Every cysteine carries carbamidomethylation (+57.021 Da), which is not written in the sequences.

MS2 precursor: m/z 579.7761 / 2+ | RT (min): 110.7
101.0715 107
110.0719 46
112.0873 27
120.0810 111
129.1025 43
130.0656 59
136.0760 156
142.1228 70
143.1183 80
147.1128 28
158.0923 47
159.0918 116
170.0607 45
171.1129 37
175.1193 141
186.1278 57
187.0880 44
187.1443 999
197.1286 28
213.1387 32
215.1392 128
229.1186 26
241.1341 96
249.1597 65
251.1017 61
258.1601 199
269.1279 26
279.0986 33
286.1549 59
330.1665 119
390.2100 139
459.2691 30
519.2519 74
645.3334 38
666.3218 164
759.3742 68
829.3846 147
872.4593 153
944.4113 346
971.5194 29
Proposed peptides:
- TIDYFEGTGR (almost certain)
PTMs: none; Elemental formula: C51H75N13O18; Backbone bonds with an ion: 6 of 9; Protein: Aconitate hydratase (acnA_2, A0ABR4RDX1); Protein's organism: Bordetella bronchiseptica; Residues the ladder does not order: T1-I2, G7-G9
Explained peaks: 112.0873 [Imm-R-NH3], 120.0810 [Imm-F], 136.0760 [Imm-Y], 158.0923 [y1-NH3], 175.1193 [y1], 187.1443 [a2], 197.1286 [b2-H2O], 215.1392 [b2], 229.1186 [int(ID)], 251.1017 [int(DY-CO)], 279.0986 [int(DY)], 330.1665 [b3], 390.2100 [y4], 519.2519 [y5], 666.3218 [y6], 829.3846 [y7], 944.4113 [y8]

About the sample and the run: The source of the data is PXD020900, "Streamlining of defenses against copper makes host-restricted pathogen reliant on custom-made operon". Taxonomy: Bordetella bronchiseptica. French press lysis; ultracentrifugation into soluble and insoluble fractions; short SDS-PAGE stacking, one gel slice per sample, in-gel trypsin digestion; nanoLC C18 500 mm, 170 min gradient; Q Exactive HCD top-15 DDA. Sample conditions: material: cells; medium: Stainer-Scholte medium. Digestion: trypsin. The spectra were recorded on Q Exactive.